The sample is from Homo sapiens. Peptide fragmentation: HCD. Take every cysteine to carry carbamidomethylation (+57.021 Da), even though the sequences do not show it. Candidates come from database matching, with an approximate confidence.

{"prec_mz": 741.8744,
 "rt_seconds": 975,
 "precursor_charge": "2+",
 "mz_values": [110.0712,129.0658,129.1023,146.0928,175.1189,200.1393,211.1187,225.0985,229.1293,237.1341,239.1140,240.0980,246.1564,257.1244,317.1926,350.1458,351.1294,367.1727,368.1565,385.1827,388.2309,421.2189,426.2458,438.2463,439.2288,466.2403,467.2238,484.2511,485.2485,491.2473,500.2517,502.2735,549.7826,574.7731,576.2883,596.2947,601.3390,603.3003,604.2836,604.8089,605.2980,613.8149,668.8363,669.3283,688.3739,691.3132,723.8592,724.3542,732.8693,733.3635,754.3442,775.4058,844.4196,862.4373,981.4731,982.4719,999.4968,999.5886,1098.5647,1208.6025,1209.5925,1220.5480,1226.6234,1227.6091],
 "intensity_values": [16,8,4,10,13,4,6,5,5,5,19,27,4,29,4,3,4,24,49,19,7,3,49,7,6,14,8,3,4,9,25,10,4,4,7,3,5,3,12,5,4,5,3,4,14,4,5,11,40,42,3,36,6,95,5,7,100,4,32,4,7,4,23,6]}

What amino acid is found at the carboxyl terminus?
Arginine, R.

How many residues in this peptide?
14 amino acid residues.

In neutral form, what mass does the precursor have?
1481.734 Da, the result of (m/z minus 1.00728) times 2.

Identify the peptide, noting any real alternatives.
1) QQQVHSSSVNAAAR	near certain

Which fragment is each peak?
y1 (175.1189), y2 (246.1564), y3 (317.1926), y4 (388.2309), y5 (502.2735), y6 (601.3390), y7 (688.3739), y8 (775.4058), y9 (862.4373), y10 (999.4968), y10^2 (500.2517), y11 (1098.5647), y11^2 (549.7826), y12 (1226.6234), y12^2 (613.8149), b2 (257.1244), b3 (385.1827), b4 (484.2511), b9 (981.4731), y5-NH3 (485.2485), y9-H2O (844.4196), y10-NH3 (982.4719), y12-H2O (1208.6025), y12-NH3 (1209.5925), y12-H2O^2 (604.8089), y12-NH3^2 (605.2980), y13-H2O^2 (668.8363), y13-NH3^2 (669.3283), b2-H2O (239.1140), b2-NH3 (240.0980), b3-H2O (367.1727), b3-NH3 (368.1565), b4-H2O (466.2403), b4-NH3 (467.2238), b5-H2O (603.3003), b5-NH3 (604.2836), b6-NH3 (691.3132), b11-H2O^2 (574.7731), a2 (229.1293), prec-H2O^2 (732.8693), prec-NH3^2 (733.3635), int. HS (225.0985), int. VH (237.1341), H immonium (110.0712)

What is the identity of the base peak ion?
At m/z 999.4968 the ion is y10, which denotes the last 10 residues (HSSSVNAAAR), charge 1+.

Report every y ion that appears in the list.
y1, y2, y3, y4, y5, y6, y7, y8, y9, y10, y11 and y12.